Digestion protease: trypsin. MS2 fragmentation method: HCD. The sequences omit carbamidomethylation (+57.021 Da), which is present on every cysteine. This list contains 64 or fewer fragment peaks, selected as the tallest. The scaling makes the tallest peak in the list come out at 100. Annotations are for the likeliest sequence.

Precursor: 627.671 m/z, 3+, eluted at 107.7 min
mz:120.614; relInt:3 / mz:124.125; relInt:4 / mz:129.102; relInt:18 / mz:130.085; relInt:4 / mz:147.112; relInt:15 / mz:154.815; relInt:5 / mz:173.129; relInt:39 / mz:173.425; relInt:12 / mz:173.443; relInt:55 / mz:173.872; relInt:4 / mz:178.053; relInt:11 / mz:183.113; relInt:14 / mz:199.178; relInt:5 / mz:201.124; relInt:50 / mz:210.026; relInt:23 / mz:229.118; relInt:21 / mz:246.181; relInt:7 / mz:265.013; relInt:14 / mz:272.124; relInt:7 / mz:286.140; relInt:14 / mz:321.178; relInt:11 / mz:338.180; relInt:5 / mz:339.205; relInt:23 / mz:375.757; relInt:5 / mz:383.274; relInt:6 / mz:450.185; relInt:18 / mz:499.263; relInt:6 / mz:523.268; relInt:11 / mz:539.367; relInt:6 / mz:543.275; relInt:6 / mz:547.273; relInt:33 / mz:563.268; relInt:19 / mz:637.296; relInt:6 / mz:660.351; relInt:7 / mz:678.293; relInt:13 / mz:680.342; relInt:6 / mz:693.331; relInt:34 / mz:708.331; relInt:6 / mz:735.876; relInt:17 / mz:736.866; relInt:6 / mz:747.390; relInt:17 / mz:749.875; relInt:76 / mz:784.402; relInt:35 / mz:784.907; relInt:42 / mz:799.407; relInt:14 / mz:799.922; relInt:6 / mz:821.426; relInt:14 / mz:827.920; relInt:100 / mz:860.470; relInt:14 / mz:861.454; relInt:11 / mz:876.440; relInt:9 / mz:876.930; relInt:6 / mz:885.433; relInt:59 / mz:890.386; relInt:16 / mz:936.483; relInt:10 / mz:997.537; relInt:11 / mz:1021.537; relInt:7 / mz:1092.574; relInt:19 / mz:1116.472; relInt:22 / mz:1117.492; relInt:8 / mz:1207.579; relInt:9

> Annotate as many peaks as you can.
129.102 = y1-18 | 130.085 = y1-17 | 147.112 = y1 | 173.129 = a2 | 183.113 = b2-18 | 201.124 = b2 | 272.124 = int(PSS) | 321.178 = y3 | 338.180 = int(HLS) | 499.263 = y9^2 | 523.268 = y15^3 | 547.273 = y5 | 660.351 = y6 | 735.876 = y14^2 | 747.390 = y7 | 784.402 = y15^2 | 784.907 = y15^2 isotope | 860.470 = y8 | 997.537 = y9 | 1021.537 = b10

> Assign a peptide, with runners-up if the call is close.
SLIPSSEGLHLSLPESSK (secure)